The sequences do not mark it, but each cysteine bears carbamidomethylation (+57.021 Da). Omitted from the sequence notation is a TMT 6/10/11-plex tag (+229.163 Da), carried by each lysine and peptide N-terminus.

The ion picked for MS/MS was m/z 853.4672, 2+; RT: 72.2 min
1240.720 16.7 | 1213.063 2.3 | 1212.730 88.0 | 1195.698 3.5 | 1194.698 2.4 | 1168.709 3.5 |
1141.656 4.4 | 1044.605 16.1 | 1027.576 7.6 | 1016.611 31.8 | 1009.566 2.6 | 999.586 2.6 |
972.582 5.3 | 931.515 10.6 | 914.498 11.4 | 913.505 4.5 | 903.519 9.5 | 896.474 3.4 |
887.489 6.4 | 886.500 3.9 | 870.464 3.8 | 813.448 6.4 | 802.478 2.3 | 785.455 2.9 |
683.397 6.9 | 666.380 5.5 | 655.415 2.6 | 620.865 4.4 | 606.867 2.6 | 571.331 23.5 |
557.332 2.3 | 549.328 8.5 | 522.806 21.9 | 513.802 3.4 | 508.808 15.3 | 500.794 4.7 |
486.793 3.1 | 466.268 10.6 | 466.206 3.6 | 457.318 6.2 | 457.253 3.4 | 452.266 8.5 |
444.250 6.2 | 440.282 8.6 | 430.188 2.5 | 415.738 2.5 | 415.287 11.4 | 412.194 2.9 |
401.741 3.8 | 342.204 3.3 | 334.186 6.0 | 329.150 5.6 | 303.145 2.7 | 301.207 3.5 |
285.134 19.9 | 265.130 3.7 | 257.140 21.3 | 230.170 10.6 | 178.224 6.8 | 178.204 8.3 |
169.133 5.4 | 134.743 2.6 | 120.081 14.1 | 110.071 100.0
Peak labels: 329.150 is y2, 466.206 is y3, 301.207 is b1, 683.397 is b4, 931.515 is b6, 466.268 is b6++, 1044.605 is b7, 522.806 is b7++, 1141.656 is b8, 571.331 is b8++, 1240.720 is b9, 620.865 is b9++, 440.282 is b2-NH3, 666.380 is b4-NH3, 813.448 is b5-NH3, 913.505 is b6-H2O, 914.498 is b6-NH3, 457.253 is b6-H2O++, 1027.576 is b7-NH3, 513.802 is b7-H2O++, 903.519 is a6, 1016.611 is a7, 1212.730 is a9, 257.140 is HF-CO internal, 285.134 is HF internal, 334.186 is PVH internal, 110.071 is H immonium, 120.081 is F immonium, 230.170 is tag ion
Likeliest peptide: ARPEFTLPVHFY
Conf.: 99%
Next best: n/a
Mods: only the fixed ones; Precursor error: +0.5 ppm; Backbone bonds with an ion: 7 of 11; Measured neutral mass: 1704.920 Da; Cleavage: one end was not made by the enzyme; Residues the ladder does not order: R2-E4, F5-T6, F11-Y12

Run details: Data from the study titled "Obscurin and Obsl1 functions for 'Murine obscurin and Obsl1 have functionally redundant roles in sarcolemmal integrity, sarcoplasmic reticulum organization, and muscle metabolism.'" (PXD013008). Sample source (organism): Mus musculus. Recorded for this sample: run type: fraction series; material: tibialis anterior muscle. Protease for the digest: trypsin. Note that the data were acquired on LTQ Orbitrap Elite with HCD fragmentation.